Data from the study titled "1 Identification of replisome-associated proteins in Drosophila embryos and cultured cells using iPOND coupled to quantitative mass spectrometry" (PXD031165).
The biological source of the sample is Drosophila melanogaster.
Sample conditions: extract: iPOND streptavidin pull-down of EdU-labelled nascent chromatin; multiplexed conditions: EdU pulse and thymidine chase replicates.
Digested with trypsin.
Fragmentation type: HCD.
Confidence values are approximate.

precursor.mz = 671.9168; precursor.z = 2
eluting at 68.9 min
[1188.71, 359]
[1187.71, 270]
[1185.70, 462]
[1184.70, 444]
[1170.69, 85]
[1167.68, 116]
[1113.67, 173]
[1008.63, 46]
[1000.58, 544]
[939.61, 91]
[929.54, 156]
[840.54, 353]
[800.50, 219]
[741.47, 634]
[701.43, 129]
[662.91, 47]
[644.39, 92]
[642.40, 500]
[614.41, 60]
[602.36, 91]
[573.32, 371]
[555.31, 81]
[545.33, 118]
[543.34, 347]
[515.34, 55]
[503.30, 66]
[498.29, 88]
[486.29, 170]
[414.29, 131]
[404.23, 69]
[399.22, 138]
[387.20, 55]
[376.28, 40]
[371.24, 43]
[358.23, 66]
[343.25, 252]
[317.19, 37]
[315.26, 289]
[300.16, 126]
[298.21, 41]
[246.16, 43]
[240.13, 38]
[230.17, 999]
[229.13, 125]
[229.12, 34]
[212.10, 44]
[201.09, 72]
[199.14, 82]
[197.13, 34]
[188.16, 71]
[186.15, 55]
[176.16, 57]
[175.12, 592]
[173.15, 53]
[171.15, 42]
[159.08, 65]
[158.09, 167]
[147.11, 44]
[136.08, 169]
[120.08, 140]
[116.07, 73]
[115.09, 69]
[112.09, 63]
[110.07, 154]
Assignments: 175.12 = y1, 246.16 = y2, 317.19 = y3, 404.23 = y4, 503.30 = y5, 602.36 = y6, 701.43 = y7, 800.50 = y8, 929.54 = y9, 1000.58 = y10, 343.25 = b1, 414.29 = b2, 543.34 = b3, 642.40 = b4, 741.47 = b5, 840.54 = b6, 939.61 = b7, 158.09 = y1-NH3, 229.13 = y2-NH3, 387.20 = y4-NH3, 1008.63 = b8-H2O, 315.26 = a1, 515.34 = a3, 614.41 = a4, 662.91 = precursor-H2O²⁺, 159.08 = SA internal, 171.15 = VV-CO internal, 199.14 = VV internal, 201.09 = AE internal, 229.12 = EV internal, 298.21 = VVV internal, 300.16 = AEV internal, 399.22 = AEVV internal, 112.09 = Imm-R-NH3, 230.17 = intact tag
Match: (tmt)-IAEVVVVSAAR
Confidence in the match: near certain, 99%
PTMs: a TMT 6/10/11-plex tag on the N-terminus; Elemental formula: C57[13C]4H108N15[15N]O17; Calculated mass: 1341.8183 Da; Error: +0.6 ppm; Intensity explained: 63%; Backbone bonds with an ion: 10 of 10; Taxon: Drosophila melanogaster; Precursor neutral mass: 1341.819 Da